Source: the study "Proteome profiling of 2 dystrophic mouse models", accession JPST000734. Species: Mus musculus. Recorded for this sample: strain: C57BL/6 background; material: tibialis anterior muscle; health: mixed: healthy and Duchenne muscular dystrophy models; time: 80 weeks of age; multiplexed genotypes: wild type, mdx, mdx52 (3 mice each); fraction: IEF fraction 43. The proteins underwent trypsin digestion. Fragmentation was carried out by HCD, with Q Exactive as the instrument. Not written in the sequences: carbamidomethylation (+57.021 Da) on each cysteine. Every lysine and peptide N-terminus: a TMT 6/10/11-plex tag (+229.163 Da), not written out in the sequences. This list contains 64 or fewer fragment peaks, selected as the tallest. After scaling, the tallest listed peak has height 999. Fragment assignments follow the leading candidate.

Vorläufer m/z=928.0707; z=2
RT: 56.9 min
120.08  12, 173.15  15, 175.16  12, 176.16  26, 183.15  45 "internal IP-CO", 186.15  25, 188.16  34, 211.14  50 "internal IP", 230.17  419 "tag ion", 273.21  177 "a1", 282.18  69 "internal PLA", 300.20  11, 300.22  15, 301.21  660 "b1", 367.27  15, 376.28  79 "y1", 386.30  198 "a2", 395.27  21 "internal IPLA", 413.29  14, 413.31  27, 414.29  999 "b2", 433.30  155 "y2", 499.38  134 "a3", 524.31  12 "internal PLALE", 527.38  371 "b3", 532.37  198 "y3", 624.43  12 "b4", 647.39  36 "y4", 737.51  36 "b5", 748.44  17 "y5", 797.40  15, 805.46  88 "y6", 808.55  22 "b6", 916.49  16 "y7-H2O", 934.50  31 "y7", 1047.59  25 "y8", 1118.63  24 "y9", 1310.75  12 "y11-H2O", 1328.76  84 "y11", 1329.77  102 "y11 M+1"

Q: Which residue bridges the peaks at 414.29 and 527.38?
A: It works out to 113.09, which fits leucine or isoleucine (L/I) (residue mass 113.08).

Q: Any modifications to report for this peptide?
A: The answer is no.

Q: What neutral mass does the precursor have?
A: A neutral mass of 1854.127 Da follows from (m/z − 1.00728) × 2.

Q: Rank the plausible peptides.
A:
1. ALIPLALEGTDVGK: 0.99

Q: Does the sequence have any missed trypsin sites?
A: Count: 0.

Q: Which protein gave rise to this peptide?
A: Protein unc-45 homolog B (Unc45b, Q8CGY6), residues 678 to 691.

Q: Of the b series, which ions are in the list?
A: b1, b2, b3, b4, b5 and b6.